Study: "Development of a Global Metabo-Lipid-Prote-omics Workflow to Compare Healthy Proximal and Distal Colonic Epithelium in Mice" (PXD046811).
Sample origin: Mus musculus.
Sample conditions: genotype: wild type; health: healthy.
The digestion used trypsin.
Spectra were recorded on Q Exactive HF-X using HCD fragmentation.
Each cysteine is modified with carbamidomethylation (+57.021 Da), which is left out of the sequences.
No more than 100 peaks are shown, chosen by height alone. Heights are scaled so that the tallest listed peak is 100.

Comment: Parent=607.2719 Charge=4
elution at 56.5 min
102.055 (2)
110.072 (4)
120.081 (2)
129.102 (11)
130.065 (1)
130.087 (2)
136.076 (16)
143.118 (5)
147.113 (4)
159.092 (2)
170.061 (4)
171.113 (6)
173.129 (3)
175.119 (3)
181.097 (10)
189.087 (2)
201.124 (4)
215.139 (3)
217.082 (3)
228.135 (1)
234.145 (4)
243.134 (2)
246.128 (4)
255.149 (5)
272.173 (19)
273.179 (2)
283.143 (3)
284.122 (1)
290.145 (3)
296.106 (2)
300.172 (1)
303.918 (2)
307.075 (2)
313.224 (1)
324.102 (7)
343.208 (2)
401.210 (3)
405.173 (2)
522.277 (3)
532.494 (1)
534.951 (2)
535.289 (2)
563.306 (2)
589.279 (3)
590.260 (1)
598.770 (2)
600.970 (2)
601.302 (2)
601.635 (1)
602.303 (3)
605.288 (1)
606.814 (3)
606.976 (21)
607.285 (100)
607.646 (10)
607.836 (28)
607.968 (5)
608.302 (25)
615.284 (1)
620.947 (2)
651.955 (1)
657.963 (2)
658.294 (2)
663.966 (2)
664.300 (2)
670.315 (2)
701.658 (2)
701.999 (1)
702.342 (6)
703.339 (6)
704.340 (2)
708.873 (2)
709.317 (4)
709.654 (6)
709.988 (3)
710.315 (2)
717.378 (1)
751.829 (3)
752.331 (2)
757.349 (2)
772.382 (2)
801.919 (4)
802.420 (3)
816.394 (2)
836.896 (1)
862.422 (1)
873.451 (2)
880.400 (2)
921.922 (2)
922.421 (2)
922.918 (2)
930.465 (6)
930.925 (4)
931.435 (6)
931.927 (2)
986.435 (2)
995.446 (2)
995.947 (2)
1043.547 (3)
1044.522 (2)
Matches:
- YCIETSGIHSSGSMDTHSLESK | 99%
PTMs: only the fixed ones | Precursor error: +2.4 ppm | Share of listed intensity explained: 18% | Bond coverage: 10 of 21 | Source protein: Supervillin (Svil, Q8K4L3) | Position in protein: 75-96 | Organism: Mus musculus | Measured neutral mass: 2425.058 Da
Ions assigned: y1 at 147.113, y2 at 234.145, y5 at 563.306, y7++ at 401.210, y14++ at 751.829, y16++ at 836.896, y17++ at 880.400, y18++ at 930.925, y18+++ at 620.947, y19++ at 995.446, y19+++ at 663.966, y20+++ at 701.658, b2 at 324.102, y1-H2O at 129.102, y1-NH3 at 130.087, y18-H2O++ at 921.922, y19-H2O++ at 986.435, a2 at 296.106, imm(E) at 102.055, imm(H) at 110.072, imm(Y) at 136.076, y19+++ 13C at 664.300, y20+++ 13C at 701.999, y14++ 13C at 752.331, y18-H2O++ 13C at 922.421, y18-H2O++ 13C2 at 922.918, y19++ 13C at 995.947